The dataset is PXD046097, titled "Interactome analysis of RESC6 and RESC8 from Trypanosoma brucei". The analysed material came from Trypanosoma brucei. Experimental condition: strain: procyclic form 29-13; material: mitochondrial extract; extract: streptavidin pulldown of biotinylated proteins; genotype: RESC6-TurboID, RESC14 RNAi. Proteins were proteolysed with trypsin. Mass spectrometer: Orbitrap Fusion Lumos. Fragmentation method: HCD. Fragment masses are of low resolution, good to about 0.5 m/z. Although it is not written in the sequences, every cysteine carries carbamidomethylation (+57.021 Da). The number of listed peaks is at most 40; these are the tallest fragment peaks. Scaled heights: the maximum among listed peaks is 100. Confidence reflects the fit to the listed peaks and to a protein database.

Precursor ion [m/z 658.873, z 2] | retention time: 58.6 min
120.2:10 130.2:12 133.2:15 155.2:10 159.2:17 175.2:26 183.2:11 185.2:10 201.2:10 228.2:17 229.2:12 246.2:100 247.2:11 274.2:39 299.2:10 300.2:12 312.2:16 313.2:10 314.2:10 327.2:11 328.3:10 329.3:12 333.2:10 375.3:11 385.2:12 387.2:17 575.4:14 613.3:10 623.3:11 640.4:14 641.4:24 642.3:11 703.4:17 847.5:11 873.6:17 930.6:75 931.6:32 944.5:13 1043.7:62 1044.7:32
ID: CLLGGLQSISIR - 0.99
Elemental formula: C56H101N17O17S
Calculated mass: 1315.7282 Da
Backbone bonds with an ion: 7 of 11
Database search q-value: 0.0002
Protein match: Uncharacterized protein (Tb08.26E13.480, Q57X07)
Location: 527-538
Order taken from the database: C1-L2, G5-L6, S8-I9, S10-I11
Marked peaks:
  246.2 a2
  930.6 y9
  1043.7 y10
  274.2 b2
  1044.7 y10 13C
  931.6 y9 13C
  175.2 y1
  387.2 b3
  703.4 y6
  873.6 y8
  133.2 a1
  575.4 y5
  375.3 y3